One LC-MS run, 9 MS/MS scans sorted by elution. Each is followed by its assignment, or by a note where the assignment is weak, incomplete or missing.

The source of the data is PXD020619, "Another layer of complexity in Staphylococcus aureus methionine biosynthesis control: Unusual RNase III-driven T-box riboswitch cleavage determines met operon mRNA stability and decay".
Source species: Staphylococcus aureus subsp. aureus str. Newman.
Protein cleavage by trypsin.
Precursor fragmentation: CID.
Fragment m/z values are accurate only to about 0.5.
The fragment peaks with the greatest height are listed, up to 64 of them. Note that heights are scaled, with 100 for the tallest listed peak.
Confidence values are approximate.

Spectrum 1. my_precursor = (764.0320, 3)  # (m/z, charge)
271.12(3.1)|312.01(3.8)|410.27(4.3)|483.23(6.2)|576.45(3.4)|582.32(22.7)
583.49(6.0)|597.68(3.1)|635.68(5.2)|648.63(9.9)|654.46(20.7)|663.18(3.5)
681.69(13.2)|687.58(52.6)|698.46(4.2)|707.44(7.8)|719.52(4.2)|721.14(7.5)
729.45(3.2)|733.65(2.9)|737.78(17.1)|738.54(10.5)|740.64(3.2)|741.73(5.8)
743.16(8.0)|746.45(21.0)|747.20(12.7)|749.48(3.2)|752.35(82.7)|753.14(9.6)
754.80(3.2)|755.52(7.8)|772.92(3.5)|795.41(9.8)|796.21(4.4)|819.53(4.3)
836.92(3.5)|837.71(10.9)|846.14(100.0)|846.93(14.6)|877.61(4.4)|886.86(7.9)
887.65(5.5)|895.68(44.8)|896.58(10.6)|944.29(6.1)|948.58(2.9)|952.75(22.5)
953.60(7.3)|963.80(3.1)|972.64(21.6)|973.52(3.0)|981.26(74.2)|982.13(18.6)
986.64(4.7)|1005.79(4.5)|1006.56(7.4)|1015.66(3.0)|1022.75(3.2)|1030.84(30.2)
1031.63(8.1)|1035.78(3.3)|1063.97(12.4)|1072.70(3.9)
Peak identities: 846.14 = y14^2 | 981.26 = y17^2 | 687.58 = y18^3 | 895.68 = y15^2 | 1030.84 = y18^2 | 582.32 = b6-H2O | 952.75 = y16^2 | 654.46 = y17^3 | 737.78 = y12^2 | 1063.97 = b19-NH3^2 or b19-H2O^2 | 795.41 = y13^2 | 483.23 = b5-H2O | 583.49 = b6-H2O+i | 819.53 = y7 | 576.45 = y5 | 948.58 = y8
Possible identities:
* ETVGNVTDNK[Carbamidomethyl]NLENEGKEDK (prob. 0.40)
* ETVGNVTDNKNLE[Carbamidomethyl]NEGKEDK (prob. 0.20)

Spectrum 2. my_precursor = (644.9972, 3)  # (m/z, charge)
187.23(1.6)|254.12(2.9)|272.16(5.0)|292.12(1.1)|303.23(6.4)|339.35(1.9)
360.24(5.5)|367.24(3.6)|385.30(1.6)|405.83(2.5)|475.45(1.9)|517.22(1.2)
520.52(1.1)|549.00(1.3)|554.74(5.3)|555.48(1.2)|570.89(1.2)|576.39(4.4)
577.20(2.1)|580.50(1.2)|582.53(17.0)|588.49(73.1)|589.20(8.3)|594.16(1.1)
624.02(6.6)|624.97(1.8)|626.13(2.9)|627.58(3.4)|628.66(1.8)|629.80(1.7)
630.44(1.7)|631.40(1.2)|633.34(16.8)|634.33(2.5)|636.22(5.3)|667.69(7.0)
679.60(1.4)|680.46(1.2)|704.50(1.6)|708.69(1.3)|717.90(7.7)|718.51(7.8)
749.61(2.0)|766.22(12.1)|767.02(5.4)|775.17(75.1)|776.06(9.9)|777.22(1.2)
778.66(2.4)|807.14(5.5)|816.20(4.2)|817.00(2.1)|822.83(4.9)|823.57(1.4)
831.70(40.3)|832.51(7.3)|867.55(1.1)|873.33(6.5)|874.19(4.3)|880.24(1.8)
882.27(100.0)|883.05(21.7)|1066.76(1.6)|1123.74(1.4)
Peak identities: 882.27 = y14^2 | 775.17 = y12^2 | 588.49 = y14^3 | 831.70 = y13^2 | 582.53 = y14-H2O^3 or b6-H2O | 766.22 = y12-H2O^2 or y12-NH3^2 | 717.90 = y11^2 | 624.02 = y9^2 | 360.24 = y2 | 272.16 = b3 | 576.39 = y4 | 367.24 = b4-H2O | 254.12 = b3-H2O | 626.13 = y15^3 | 577.20 = y4+i
Possible identities:
* GITINTSHIEYQTDK[Carbamidomethyl]R (prob. 0.45)
* GITINTSHIEYQTD[Carbamidomethyl]KR (prob. 0.30)

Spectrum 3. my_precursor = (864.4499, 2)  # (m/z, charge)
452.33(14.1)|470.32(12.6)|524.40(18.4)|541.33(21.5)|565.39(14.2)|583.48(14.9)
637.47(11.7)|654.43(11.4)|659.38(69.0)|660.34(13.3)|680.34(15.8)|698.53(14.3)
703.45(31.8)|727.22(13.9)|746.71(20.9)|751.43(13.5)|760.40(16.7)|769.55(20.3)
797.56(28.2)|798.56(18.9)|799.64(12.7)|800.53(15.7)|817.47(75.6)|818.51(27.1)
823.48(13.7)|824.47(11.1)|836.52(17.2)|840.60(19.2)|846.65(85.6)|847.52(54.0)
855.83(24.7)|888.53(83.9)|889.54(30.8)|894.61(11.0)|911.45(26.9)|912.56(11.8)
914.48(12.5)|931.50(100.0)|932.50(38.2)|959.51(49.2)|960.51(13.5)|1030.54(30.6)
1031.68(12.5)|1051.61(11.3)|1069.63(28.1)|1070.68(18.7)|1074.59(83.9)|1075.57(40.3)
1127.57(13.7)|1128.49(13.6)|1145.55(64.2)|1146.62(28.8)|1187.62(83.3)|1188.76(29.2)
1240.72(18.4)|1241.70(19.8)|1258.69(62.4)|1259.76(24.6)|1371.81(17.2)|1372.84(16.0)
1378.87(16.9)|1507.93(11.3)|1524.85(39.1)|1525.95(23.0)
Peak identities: -
Possible identities: no peptide assigned

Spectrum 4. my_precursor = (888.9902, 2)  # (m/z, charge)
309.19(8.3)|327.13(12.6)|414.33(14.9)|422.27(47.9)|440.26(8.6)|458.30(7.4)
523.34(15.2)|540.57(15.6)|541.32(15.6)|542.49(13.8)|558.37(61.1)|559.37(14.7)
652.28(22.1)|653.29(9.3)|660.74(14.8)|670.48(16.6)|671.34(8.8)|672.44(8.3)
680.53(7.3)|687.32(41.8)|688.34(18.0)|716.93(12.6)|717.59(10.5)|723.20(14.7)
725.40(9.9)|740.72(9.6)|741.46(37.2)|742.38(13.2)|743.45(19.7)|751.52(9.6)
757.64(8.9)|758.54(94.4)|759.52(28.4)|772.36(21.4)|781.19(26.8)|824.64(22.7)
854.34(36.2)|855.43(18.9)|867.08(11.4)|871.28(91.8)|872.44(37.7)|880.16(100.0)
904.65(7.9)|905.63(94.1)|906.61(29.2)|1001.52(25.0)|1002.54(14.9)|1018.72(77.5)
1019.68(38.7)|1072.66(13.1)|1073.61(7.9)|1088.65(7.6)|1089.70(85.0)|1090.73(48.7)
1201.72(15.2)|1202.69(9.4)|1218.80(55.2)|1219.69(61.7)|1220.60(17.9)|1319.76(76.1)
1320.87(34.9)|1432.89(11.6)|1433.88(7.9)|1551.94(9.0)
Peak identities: 880.16 = parent-H2O^2 | 758.54 = y7 | 905.63 = y8 | 1089.70 = y10 | 1018.72 = y9 | 1319.76 = y12 | 1219.69 = b11 | 558.37 = y5 | 1218.80 = y11 | 1090.73 = y10+i | 422.27 = y4 | 687.32 = y6 | 1019.68 = y9+i | 741.46 = b7-H2O | 1320.87 = y12+i | 906.61 = y8+i | 781.19 = y14^2 | 1001.52 = b9-H2O | 824.64 = y15^2 | 1220.60 = b11+i | 670.48 = b6-H2O or y6-NH3 | 540.57 = y5-H2O | 1201.72 = b11-H2O or y11-NH3 | 660.74 = y12^2 | 1072.66 = b10-H2O or y10-NH3 | 716.93 = y13^2 | 327.13 = b3-H2O | 1432.89 = y13 | 1551.94 = b14 | 440.26 = b4-H2O | 1433.88 = y13+i | 458.30 = b4
Possible identities:
* ESQLTEALFAEK[Label:13C(6)15N(2)]PVAK[Label:13C(6)15N(2)] (prob. 0.99)

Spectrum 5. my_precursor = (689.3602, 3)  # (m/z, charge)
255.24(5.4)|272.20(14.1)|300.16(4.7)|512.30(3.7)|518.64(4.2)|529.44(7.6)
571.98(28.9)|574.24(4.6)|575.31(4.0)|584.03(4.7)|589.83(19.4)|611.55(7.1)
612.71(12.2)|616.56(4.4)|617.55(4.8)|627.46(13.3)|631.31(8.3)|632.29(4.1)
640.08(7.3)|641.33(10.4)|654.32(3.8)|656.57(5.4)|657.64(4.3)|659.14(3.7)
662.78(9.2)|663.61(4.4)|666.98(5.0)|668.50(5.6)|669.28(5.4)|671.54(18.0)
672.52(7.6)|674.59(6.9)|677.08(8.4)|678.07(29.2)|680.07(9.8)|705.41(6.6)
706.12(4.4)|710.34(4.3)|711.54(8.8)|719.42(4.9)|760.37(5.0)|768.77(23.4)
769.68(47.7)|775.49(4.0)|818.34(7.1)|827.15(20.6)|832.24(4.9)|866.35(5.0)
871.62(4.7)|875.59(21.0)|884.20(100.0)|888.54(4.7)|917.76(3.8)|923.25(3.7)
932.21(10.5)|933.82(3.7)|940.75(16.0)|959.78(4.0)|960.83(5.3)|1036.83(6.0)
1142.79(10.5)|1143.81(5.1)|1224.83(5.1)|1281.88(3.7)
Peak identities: -
Possible identities: no confident match

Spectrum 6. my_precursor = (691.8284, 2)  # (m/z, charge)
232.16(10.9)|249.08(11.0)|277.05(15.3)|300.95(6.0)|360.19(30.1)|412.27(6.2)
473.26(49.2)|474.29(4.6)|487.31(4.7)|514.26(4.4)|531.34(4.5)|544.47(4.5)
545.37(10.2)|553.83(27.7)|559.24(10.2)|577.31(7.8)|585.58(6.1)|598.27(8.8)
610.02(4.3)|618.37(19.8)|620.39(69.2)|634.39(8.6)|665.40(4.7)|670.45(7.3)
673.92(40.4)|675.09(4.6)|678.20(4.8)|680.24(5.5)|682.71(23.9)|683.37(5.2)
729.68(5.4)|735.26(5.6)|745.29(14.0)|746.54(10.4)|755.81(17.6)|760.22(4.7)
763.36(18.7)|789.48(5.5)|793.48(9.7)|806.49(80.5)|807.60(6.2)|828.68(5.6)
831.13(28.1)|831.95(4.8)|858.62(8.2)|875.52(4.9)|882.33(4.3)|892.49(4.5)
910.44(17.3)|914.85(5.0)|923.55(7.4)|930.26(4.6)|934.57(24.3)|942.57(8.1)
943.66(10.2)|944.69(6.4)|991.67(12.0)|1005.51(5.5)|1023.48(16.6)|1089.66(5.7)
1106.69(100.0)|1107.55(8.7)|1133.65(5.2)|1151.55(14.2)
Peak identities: 1106.69 = y9 | 806.49 = y6 | 620.39 = y5 | 473.26 = y4 | 360.19 = y3 | 553.83 = y9^2 | 934.57 = y7 | 682.71 = parent-H2O^2 | 618.37 = y10^2 | 763.36 = b6 | 910.44 = b7 | 1023.48 = b8 | 277.05 = b2 | 1151.55 = b9 | 745.29 = b6-H2O | 991.67 = y8 | 249.08 = a2 | 232.16 = y2 | 559.24 = b5-H2O | 1107.55 = y9+i | 577.31 = b5 | 807.60 = y6+i | 1005.51 = b8-H2O | 789.48 = y6-NH3 | 1133.65 = b9-H2O | 474.29 = y4+i | 892.49 = b7-H2O
Possible identities:
* FEN[Deamidated]GQWFIQGR (prob. 0.99)

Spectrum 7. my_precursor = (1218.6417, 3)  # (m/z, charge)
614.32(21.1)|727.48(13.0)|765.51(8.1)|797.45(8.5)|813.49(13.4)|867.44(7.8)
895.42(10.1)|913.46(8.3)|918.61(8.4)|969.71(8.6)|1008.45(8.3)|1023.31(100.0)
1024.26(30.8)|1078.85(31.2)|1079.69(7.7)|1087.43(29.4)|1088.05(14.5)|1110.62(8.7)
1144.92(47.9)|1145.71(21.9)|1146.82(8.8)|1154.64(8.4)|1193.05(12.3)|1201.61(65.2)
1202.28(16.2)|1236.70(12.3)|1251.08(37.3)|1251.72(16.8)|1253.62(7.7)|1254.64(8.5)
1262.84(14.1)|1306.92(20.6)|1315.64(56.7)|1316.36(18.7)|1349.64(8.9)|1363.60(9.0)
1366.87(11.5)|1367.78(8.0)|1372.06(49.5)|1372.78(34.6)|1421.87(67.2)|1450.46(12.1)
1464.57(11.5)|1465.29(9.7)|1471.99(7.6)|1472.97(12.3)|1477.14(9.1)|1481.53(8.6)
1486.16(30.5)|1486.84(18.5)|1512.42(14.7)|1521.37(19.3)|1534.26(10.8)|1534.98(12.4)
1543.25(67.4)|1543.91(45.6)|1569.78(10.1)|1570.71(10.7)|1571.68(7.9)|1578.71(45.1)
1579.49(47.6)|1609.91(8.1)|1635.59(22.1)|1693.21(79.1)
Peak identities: 1023.31 = y17^2 | 1543.25 = y26^2 | 1201.61 = y20^2 | 1315.64 = y22^2 | 1372.06 = y23^2 | 1144.92 = y19^2 | 1578.71 = y27^2 | 1251.08 = y21^2 | 1486.16 = y25^2 | 1087.43 = y18^2 | 614.32 = y5 | 813.49 = b8 | 727.48 = y6 | 1236.70 = b12-NH3 | 1366.87 = b13 | 1464.57 = b26^2 | 895.42 = b9-NH3 | 1349.64 = b13-NH3 | 969.71 = y8 | 1154.64 = b11 | 1008.45 = b10-NH3 | 1609.91 = b15 | 1367.78 = b13+i | 1253.62 = b12 | 1471.99 = y12
Possible identities:
* [Carbamidomethyl]-GGVDLANEVLEVIDQPNSFKPLYELELPLEQK (prob. 0.40)
* GGVD[Carbamidomethyl]LANEVLEVIDQPNSFKPLYELELPLEQK (prob. 0.10)

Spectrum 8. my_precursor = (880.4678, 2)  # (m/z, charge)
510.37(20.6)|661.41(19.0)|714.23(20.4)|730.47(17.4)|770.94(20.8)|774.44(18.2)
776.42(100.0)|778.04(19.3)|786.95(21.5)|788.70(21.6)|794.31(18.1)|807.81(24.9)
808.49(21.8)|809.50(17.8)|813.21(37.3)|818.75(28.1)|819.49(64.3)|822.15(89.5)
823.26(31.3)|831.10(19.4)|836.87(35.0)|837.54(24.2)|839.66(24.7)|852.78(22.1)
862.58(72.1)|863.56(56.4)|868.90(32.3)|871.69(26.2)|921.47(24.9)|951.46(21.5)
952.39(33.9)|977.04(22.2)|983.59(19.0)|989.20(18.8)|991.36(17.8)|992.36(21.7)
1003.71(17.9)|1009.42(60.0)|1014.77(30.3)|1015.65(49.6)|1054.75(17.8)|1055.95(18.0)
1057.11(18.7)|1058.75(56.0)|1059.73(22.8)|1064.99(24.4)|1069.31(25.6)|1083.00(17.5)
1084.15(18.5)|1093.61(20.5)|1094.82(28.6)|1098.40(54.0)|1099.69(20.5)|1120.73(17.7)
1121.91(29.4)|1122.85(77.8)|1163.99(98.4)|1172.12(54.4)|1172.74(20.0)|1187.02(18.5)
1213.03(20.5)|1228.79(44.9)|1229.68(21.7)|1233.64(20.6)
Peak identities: 822.15 = b15^2 | 1228.79 = b11 | 871.69 = parent-H2O^2 | 921.47 = y8 | 839.66 = b8 | 992.36 = y9 | 1229.68 = b11+i | 1233.64 = y11 | 510.37 = b5-NH3 | 1099.69 = b10 | 661.41 = y6 | 774.44 = y7 | 1120.73 = y10
Possible identities:
* NAIN[Deamidated]LLQAFLEGDKNV (prob. 0.25)
* N[Deamidated]AINLLQAFLEGDKNV (prob. 0.10)

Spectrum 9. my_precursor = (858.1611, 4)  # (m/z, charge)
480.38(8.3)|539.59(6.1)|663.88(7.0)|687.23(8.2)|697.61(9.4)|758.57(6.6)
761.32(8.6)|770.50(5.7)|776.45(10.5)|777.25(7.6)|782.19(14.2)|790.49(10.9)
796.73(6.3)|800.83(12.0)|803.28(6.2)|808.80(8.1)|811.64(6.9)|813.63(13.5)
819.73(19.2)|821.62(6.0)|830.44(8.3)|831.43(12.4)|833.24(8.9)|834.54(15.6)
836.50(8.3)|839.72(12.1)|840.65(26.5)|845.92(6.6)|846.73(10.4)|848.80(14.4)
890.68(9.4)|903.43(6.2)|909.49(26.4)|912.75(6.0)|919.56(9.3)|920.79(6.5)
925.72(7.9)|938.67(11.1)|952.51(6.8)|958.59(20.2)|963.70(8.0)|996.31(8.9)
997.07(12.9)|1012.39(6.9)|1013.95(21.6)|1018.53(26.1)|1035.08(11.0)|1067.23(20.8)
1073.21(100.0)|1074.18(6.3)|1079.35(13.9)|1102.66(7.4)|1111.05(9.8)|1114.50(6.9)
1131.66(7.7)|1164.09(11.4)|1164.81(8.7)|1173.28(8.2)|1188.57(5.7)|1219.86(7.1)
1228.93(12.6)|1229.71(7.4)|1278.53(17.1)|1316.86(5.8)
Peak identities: 1073.21 = y29^3 | 1013.95 = y18^2 | 1278.53 = y23^2 | 1079.35 = y19^2 | 1228.93 = y22^2 | 1164.09 = y21^2 | 938.67 = y8 | 1035.08 = y28^3 | 919.56 = b17-H2O^2 | 761.32 = b7 | 480.38 = y4 | 1173.28 = b22-H2O^2 | 687.23 = b6-NH3 | 1102.66 = b10 | 912.75 = y16^2
Possible identities:
* VLNDDFGLVEGLMTTIHAYTGDQNTQDAPHR via the M+1 peak (prob. 0.70)
* VLNDDFGLVEGLMTTIHAYTGDQN[Deamidated]TQDAPHR (prob. 0.10)
* VLNDDFGLVEGLMTTIHAYTGDQ[Deamidated]NTQDAPHR (prob. 0.05)